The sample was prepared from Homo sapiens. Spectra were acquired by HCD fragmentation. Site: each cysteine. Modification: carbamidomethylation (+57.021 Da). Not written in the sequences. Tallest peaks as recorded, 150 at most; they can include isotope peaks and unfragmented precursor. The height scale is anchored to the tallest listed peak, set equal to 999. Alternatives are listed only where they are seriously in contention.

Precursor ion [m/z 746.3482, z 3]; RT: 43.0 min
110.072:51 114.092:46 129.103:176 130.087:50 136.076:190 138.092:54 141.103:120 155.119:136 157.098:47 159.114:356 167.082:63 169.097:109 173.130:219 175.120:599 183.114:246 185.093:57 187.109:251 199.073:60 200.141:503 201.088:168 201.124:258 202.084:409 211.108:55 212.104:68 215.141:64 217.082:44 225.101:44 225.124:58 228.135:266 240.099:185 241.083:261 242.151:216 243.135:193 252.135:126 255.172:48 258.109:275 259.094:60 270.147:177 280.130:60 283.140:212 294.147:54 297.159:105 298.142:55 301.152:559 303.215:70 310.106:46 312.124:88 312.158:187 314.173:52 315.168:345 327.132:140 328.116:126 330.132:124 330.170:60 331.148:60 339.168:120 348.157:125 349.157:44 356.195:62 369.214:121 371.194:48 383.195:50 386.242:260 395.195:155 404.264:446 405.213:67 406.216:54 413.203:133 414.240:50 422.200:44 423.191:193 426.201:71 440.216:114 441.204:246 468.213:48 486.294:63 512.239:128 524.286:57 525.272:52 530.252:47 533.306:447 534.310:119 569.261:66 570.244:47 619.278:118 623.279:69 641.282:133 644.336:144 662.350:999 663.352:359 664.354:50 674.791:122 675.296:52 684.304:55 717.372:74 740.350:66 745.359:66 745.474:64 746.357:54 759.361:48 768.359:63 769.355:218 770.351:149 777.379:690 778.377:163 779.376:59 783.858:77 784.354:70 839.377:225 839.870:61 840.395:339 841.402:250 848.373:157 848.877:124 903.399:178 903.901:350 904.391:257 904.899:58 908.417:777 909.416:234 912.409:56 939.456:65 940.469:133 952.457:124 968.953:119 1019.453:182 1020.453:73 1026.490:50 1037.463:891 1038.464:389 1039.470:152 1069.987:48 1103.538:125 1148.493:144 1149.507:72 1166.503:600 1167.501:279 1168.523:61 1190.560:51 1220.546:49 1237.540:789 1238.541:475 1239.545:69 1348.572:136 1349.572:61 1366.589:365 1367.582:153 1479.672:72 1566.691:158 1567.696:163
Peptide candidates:
  VSNLQESLEAEEMDEETKR (firm, 99%)
Modifications: none
Precursor error: +2.8 ppm
Matched intensity: 73%
Cleavages seen: 17 of 18
Source protein: Zinc finger FYVE domain-containing protein 1 (ZFYVE1, Q9HBF4)
Labelled peaks:
| m/z | ion |
|---|---|
| 175.120 | y1 |
| 303.215 | y2 |
| 404.264 | y3 |
| 533.306 | y4 |
| 662.350 | y5 |
| 777.379 | y6 |
| 908.417 | y7 |
| 1037.463 | y8 |
| 1166.503 | y9 |
| 1237.540 | y10 |
| 619.278 | y10++ |
| 1366.589 | y11 |
| 1479.672 | y12 |
| 740.350 | y12++ |
| 1566.691 | y13 |
| 783.858 | y13++ |
| 848.373 | y14++ |
| 912.409 | y15++ |
| 968.953 | y16++ |
| 187.109 | b2 |
| 301.152 | b3 |
| 414.240 | b4 |
| 644.336 | y5-H2O |
| 759.361 | y6-H2O |
| 1019.453 | y8-H2O |
| 1148.493 | y9-H2O |
| 1348.572 | y11-H2O |
| 674.791 | y11-H2O++ |
| 839.377 | y14-H2O++ |
| 903.399 | y15-H2O++ |
| 903.901 | y15-NH3++ |
| 169.097 | b2-H2O |
| 283.140 | b3-H2O |
| 524.286 | b5-H2O |
| 525.272 | b5-NH3 |
| 159.114 | a2 |
| 386.242 | a4 |
| 173.130 | internal SL-CO |
| 183.114 | internal SL-H2O |
| 199.073 | internal ES-H2O |
| 200.141 | internal NL-CO |
| 201.088 | internal EA |
| 201.124 | internal SL |
| 202.084 | internal SN |
| 215.141 | internal LE-CO |
| 217.082 | internal ES |
| 225.124 | internal LE-H2O |
| 228.135 | internal NL |
| 240.099 | internal QE-H2O |
| 241.083 | internal EE-H2O |
| 242.151 | internal LQ |
| 243.135 | internal LE |
| 258.109 | internal QE |
| 259.094 | internal EE |
| 297.159 | internal SNL-H2O |
| 312.158 | internal ESL-H2O |
| 314.173 | internal LEA |
| 315.168 | internal SNL |
| 330.132 | internal EAE |
| 330.170 | internal ESL |
| 356.195 | internal NLQ |
| 371.194 | internal LQE |
| 534.310 | y4 iso1 |
| 663.352 | y5 iso1 |
| 664.354 | y5 iso2 |
| 675.296 | y11-H2O++ iso1 |
| 778.377 | y6 iso1 |
| 779.376 | y6 iso2 |
| 784.354 | y13++ iso1 |
| 848.877 | y14++ iso1 |
| 909.416 | y7 iso1 |
| 1020.453 | y8-H2O iso1 |
| 1038.464 | y8 iso1 |
| 1039.470 | y8 iso2 |
| 1167.501 | y9 iso1 |
| 1238.541 | y10 iso1 |
| 1239.545 | y10 iso2 |
| 1349.572 | y11-H2O iso1 |
| 1367.582 | y11 iso1 |
| 1567.696 | y13 iso1 |